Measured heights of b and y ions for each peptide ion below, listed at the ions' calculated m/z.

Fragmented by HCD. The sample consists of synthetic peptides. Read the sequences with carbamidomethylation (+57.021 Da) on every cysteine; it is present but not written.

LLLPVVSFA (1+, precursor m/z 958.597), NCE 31
m=227.175 h=1000 "b_2"
m=237.123 h=340 "y_2"
m=324.155 h=110 "y_3"
m=340.259 h=230 "b_3"
m=423.224 h=170 "y_4"
m=437.312 h=190 "b_4"
m=536.381 h=150 "b_5"
m=619.345 h=680 "y_6"
m=635.449 h=70 "b_6"
m=732.429 h=80 "y_7"

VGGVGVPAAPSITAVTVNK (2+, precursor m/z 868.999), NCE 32
m=157.097 h=40 "b_2"
m=214.119 h=110 "b_3"
m=261.156 h=50 "y_2"
m=313.187 h=80 "b_4"
m=360.224 h=20 "y_3"
m=370.208 h=500 "b_5"
m=461.272 h=80 "y_4"
m=469.277 h=130 "b_6"
m=515.301 h=30 "y_10^2"
m=550.819 h=20 "y_11^2"
m=560.340 h=40 "y_5"
m=631.377 h=50 "y_6"
m=634.864 h=80 "y_13^2"
m=637.367 h=20 "b_8"
m=708.404 h=20 "b_9"
m=732.425 h=80 "y_7"
m=845.509 h=20 "y_8"
m=892.489 h=20 "b_11"
m=932.541 h=10 "y_9"
m=1029.594 h=290 "y_10"
m=1100.631 h=90 "y_11"
m=1171.668 h=40 "y_12"
m=1268.721 h=1000 "y_13"
m=1367.789 h=20 "y_14"
m=1424.811 h=50 "y_15"

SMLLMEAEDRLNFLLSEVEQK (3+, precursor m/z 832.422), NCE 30
m=147.113 h=120 "y_1"
m=219.080 h=1000 "b_2"
m=275.171 h=250 "y_2"
m=332.164 h=860 "b_3"
m=404.214 h=140 "y_3"
m=445.248 h=210 "b_4"
m=503.282 h=180 "y_4"
m=576.288 h=40 "b_5"
m=588.773 h=20 "b_10^2"
m=632.325 h=110 "y_5"
m=645.315 h=30 "b_11^2"
m=702.336 h=60 "b_12^2"
m=705.331 h=20 "b_6"
m=719.357 h=390 "y_6"
m=738.414 h=110 "y_12^2"
m=775.871 h=60 "b_13^2"
m=776.368 h=50 "b_7"
m=795.928 h=110 "y_13^2"
m=832.441 h=650 "y_7"
m=860.449 h=160 "y_14^2"
m=895.968 h=340 "y_15^2"
m=945.525 h=110 "y_8"
m=960.489 h=500 "y_16^2"
m=1026.009 h=840 "y_17^2"
m=1082.551 h=450 "y_18^2"
m=1092.594 h=70 "y_9"
m=1139.093 h=210 "y_19^2"
m=1176.539 h=30 "b_10"
m=1206.636 h=40 "y_10"
m=1289.623 h=40 "b_11"
m=1403.666 h=50 "b_12"
m=1550.734 h=40 "b_13"
m=1776.902 h=20 "b_15"

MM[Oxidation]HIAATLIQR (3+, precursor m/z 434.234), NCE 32
m=175.119 h=360 "y_1"
m=208.634 h=20 "y_3^2"
m=300.635 h=20 "b_5^2"
m=303.178 h=470 "y_2"
m=416.142 h=370 "b_3"
m=416.262 h=1000 "y_3"
m=529.226 h=180 "b_4"
m=529.346 h=460 "y_4"
m=585.327 h=70 "y_10^2"
m=600.263 h=150 "b_5"
m=630.393 h=250 "y_5"
m=671.300 h=110 "b_6"
m=701.430 h=180 "y_6"
m=772.348 h=20 "b_7"
m=772.468 h=70 "y_7"
m=885.552 h=20 "y_8"

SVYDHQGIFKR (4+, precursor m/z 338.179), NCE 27
m=175.119 h=520 "y_1"
m=187.108 h=170 "b_2"
m=225.645 h=210 "y_3^2"
m=295.840 h=230 "y_7^3"
m=303.214 h=490 "y_2"
m=310.698 h=70 "y_5^2"
m=334.182 h=110 "y_8^3"
m=374.727 h=80 "y_6^2"
m=388.537 h=750 "y_9^3"
m=421.560 h=30 "y_10^3"
m=443.256 h=930 "y_7^2"
m=450.282 h=950 "y_3"
m=500.770 h=1000 "y_8^2"
m=563.366 h=80 "y_4"
m=582.301 h=390 "y_9^2"
m=620.388 h=600 "y_5"
m=748.446 h=500 "y_6"
m=787.337 h=20 "b_7"

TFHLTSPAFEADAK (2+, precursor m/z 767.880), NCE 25
m=147.113 h=60 "y_1"
m=218.150 h=130 "y_2"
m=249.123 h=20 "b_2"
m=333.177 h=40 "y_3"
m=386.182 h=530 "b_3"
m=404.214 h=60 "y_4"
m=499.266 h=300 "b_4"
m=533.257 h=30 "y_5"
m=566.277 h=10 "b_10^2"
m=600.314 h=140 "b_5"
m=643.822 h=1000 "y_12^2"
m=680.325 h=30 "y_6"
m=687.346 h=110 "b_6"
m=694.828 h=10 "b_13^2"
m=717.357 h=50 "y_13^2"
m=751.362 h=20 "y_7"
m=848.415 h=230 "y_8"
m=935.447 h=230 "y_9"
m=1002.504 h=30 "b_9"
m=1036.495 h=570 "y_10"
m=1131.547 h=40 "b_10"
m=1149.579 h=320 "y_11"
m=1202.584 h=10 "b_11"
m=1286.638 h=40 "y_12"
m=1317.611 h=80 "b_12"
m=1388.648 h=20 "b_13"

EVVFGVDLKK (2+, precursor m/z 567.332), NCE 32
m=147.113 h=90 "y_1"
m=229.118 h=580 "b_2"
m=275.208 h=140 "y_2"
m=328.187 h=150 "b_3"
m=388.292 h=150 "y_3"
m=403.742 h=210 "y_7^2"
m=453.276 h=130 "y_8^2"
m=502.811 h=20 "y_9^2"
m=503.319 h=170 "y_4"
m=532.277 h=100 "b_5"
m=602.387 h=90 "y_5"
m=631.345 h=30 "b_6"
m=659.409 h=810 "y_6"
m=806.477 h=1000 "y_7"
m=905.545 h=600 "y_8"
m=1004.614 h=10 "y_9"

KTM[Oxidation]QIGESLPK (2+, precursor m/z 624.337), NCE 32
m=147.113 h=69 "y_1"
m=230.150 h=34 "b_2"
m=244.166 h=1000 "y_2"
m=357.250 h=34 "y_3"
m=444.282 h=86 "y_4"
m=560.289 h=34 "y_10^2"
m=573.324 h=17 "y_5"
m=618.328 h=69 "b_5"
m=630.346 h=155 "y_6"
m=743.430 h=86 "y_7"
m=804.392 h=52 "b_7"
m=871.488 h=69 "y_8"
m=891.424 h=103 "b_8"
m=1004.508 h=259 "b_9"
m=1018.524 h=69 "y_9"
m=1119.571 h=103 "y_10"

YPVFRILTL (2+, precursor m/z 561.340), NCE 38
m=132.102 h=130 "y_1"
m=233.150 h=190 "y_2"
m=261.123 h=140 "b_2"
m=332.184 h=20 "b_5^2"
m=360.192 h=10 "b_3"
m=388.726 h=10 "b_6^2"
m=431.281 h=20 "y_7^2"
m=479.808 h=60 "y_8^2"
m=615.419 h=90 "y_5"
m=663.361 h=70 "b_5"
m=762.487 h=900 "y_6"
m=776.445 h=40 "b_6"
m=861.556 h=1000 "y_7"
m=889.529 h=40 "b_7"
m=958.608 h=510 "y_8"

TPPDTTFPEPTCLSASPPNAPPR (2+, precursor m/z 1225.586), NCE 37
m=175.119 h=190 "y_1"
m=199.108 h=390 "b_2"
m=272.172 h=40 "y_2"
m=296.160 h=40 "b_3"
m=369.224 h=420 "y_3"
m=411.187 h=440 "b_4"
m=440.262 h=190 "y_4"
m=512.235 h=210 "b_5"
m=554.305 h=30 "y_5"
m=613.283 h=150 "b_6"
m=651.357 h=120 "y_6"
m=732.867 h=30 "y_14^2"
m=748.410 h=930 "y_7"
m=760.351 h=80 "b_7"
m=835.442 h=300 "y_8"
m=857.404 h=60 "b_8"
m=906.479 h=150 "y_9"
m=986.447 h=30 "b_9"
m=993.511 h=310 "y_10"
m=1106.595 h=140 "y_11"
m=1175.063 h=60 "y_22^2"
m=1266.626 h=140 "y_12"
m=1367.674 h=50 "y_13"
m=1464.726 h=660 "y_14"
m=1593.769 h=100 "y_15"
m=1690.822 h=1000 "y_16"
m=1837.890 h=120 "y_17"
m=1938.938 h=60 "y_18"

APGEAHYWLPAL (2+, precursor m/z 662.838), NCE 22
m=132.102 h=60 "y_1"
m=169.097 h=100 "b_2"
m=300.192 h=890 "y_3"
m=413.276 h=70 "y_4"
m=513.246 h=80 "b_9^2"
m=561.772 h=180 "b_10^2"
m=563.257 h=20 "b_6"
m=597.291 h=370 "b_11^2"
m=627.319 h=30 "y_11^2"
m=726.321 h=20 "b_7"
m=912.400 h=90 "b_8"
m=1025.484 h=1000 "b_9"